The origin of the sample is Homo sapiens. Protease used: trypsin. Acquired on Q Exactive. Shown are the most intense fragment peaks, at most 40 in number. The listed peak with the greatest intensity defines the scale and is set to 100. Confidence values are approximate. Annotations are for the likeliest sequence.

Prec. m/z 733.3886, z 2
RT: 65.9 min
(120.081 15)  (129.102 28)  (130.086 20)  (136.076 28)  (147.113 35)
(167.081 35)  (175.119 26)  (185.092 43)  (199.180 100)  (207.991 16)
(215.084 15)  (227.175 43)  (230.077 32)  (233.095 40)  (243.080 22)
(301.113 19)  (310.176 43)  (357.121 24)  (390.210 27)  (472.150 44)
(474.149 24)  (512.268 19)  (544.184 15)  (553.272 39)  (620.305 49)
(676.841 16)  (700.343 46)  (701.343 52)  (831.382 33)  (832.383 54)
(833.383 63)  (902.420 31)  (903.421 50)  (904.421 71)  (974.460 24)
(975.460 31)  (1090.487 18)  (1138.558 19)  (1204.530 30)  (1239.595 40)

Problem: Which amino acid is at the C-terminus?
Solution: Lysine [K].

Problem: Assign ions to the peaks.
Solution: {"y1": 147.11, "y2": 310.18, "y8^2": 512.27, "y9": 1138.56, "y10": 1239.60, "y10^2": 620.31, "y11^2": 676.84, "b2": 227.18, "y1-18": 129.10, "y1-17": 130.09, "a2": 199.18, "imm(Y)": 136.08}

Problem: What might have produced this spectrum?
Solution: LLTDDGNKWLYK (prob. 99%)
Apparently also in the isolation window: EMNDAAMFYTNR (2+, m/z 731.81): y1 175.12, y3 390.21, y4 553.27, y5 700.34, y6 831.38, y7 902.42